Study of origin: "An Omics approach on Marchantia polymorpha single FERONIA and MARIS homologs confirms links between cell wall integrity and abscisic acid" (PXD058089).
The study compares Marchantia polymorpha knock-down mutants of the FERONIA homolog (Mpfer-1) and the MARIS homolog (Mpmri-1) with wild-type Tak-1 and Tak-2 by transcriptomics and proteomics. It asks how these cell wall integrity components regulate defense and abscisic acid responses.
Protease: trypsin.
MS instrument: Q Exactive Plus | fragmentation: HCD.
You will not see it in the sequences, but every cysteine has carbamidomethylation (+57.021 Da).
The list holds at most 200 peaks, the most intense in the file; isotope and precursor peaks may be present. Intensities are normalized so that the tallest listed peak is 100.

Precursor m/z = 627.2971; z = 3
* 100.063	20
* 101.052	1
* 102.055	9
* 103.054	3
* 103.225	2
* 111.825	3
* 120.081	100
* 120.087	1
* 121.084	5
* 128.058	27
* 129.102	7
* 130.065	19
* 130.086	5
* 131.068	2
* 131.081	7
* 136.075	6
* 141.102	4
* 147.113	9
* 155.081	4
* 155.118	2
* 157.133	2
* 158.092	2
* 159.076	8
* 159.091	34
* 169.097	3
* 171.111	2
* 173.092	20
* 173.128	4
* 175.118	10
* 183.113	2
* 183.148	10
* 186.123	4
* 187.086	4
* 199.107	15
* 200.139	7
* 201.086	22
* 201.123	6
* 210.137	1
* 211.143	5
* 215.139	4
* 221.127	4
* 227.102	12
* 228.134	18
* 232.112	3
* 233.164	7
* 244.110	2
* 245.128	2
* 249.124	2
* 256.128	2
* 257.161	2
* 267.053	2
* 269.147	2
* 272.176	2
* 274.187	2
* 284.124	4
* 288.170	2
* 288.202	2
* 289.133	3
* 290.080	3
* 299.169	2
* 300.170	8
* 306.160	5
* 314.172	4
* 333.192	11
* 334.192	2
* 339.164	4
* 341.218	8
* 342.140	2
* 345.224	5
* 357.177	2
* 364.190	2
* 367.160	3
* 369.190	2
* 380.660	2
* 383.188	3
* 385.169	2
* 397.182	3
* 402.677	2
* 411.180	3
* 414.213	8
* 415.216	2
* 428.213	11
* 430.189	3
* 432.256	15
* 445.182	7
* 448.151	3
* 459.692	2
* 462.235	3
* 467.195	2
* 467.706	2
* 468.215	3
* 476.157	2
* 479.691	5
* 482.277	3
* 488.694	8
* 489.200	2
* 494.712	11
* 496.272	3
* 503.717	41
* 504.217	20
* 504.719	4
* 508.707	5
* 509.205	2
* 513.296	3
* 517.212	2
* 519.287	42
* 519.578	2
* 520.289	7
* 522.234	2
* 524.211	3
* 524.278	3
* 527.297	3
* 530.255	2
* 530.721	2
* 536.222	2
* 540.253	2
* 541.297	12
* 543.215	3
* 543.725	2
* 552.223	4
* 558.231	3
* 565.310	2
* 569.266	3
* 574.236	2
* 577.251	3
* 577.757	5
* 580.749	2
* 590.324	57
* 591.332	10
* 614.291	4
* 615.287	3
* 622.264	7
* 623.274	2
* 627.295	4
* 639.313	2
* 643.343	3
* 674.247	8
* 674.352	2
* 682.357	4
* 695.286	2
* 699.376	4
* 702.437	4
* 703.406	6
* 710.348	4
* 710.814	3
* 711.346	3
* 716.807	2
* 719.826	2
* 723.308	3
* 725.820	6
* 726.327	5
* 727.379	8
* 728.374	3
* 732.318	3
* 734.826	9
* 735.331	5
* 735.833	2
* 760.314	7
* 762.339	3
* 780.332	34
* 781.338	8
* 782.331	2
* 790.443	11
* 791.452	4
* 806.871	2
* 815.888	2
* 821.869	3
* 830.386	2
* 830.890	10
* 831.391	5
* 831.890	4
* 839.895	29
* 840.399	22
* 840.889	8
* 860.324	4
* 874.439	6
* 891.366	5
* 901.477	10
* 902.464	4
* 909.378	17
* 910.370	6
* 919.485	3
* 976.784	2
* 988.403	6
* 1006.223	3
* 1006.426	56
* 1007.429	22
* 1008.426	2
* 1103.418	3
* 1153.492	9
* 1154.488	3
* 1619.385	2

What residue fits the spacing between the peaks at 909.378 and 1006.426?
Observed 97.048, residue mass 97.053, matched to proline (P).

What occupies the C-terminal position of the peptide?
Lysine, i.e. K.

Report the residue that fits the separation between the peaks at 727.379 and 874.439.
The peaks are 147.060 apart, matching phenylalanine (F) with residue mass 147.068.

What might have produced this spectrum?
  AEINLWFPEGTCEWK | 0.99

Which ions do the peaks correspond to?
102.055 E immonium
120.081 F immonium
121.084 F immonium isotope
129.102 y1-18
130.086 y1-17
131.081 int. GT-28
147.113 y1
159.076 int. GT
159.091 W immonium
173.092 a2
199.107 int. PE-28
200.139 int. IN-28
201.086 b2
227.102 int. PE
228.134 int. IN
245.128 int. FP
272.176 int. LW-28
284.124 int. PEG
290.080 int. CE
300.170 int. LW
314.172 b3
333.192 y2
339.164 int. EIN-18
341.218 int. INL
357.177 int. EIN
385.169 int. PEGT
414.213 int. NLW
415.216 int. NLW isotope
428.213 b4
448.151 int. EGTC
462.235 y3
476.157 int. CEW
494.712 y8-18^2
503.717 y8^2
504.217 y8^2 isotope
504.719 y8^2 2nd isotope
527.297 int. INLW
541.297 b5
577.251 y9^2
577.757 y9^2 isotope
622.264 y4
627.295 prec^3
674.247 int. PEGTCE
699.376 a6
710.348 b6-17
711.346 b6-17 isotope
723.308 y5
727.379 b6
780.332 y6
781.338 y6 isotope
874.439 b7
891.366 y7-18
909.378 y7
1006.426 y8
1007.429 y8 isotope
1008.426 y8 2nd isotope
1153.492 y9
1154.488 y9 isotope

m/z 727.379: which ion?
m/z 727.379, ion b6, the first 6 residues (AEINLW), charge 1+.

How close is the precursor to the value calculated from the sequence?
That is an error of +4.5 ppm, since the calculated m/z is 627.2943.